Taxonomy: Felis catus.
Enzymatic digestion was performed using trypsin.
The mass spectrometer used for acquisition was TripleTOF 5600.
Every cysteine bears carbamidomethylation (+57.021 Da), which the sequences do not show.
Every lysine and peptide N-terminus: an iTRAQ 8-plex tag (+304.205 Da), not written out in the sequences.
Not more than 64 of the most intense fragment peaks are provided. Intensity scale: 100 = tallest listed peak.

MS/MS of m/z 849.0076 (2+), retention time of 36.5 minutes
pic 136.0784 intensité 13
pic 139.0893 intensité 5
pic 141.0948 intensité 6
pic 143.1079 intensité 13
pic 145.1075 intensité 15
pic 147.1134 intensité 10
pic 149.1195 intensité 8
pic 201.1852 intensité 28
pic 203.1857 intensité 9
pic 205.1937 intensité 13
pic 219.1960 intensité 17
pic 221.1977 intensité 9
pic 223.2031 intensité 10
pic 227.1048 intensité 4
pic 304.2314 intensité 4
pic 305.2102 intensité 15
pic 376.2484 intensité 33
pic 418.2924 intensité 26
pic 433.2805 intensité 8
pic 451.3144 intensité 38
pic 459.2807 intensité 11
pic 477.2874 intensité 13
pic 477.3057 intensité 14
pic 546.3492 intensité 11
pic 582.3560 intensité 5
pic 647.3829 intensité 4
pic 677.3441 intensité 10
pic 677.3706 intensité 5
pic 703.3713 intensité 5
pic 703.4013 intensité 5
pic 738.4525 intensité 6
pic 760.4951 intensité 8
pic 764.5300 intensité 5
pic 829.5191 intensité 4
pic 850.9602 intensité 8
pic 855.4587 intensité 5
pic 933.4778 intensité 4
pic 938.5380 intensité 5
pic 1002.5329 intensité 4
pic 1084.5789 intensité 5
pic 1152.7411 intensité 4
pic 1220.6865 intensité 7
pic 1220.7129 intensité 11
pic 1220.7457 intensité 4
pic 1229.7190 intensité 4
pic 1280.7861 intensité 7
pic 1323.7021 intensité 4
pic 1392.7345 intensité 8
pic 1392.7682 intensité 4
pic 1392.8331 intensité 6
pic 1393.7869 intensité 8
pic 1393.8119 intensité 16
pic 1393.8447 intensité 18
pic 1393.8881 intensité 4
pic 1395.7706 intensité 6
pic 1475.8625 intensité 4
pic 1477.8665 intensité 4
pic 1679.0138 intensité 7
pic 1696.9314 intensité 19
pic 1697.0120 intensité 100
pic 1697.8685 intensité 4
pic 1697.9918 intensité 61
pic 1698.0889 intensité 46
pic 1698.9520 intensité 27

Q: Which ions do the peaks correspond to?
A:
451.3144,y1
764.5300,y4
1220.7129,y8
376.2484,b1
477.3057,b2
703.4013,b4
459.2807,b2-H2O
1002.5329,b7-H2O
546.3492,a3
1697.0120,precursor

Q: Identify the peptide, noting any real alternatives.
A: ATPEMVSLLK
Estimated probability: 99%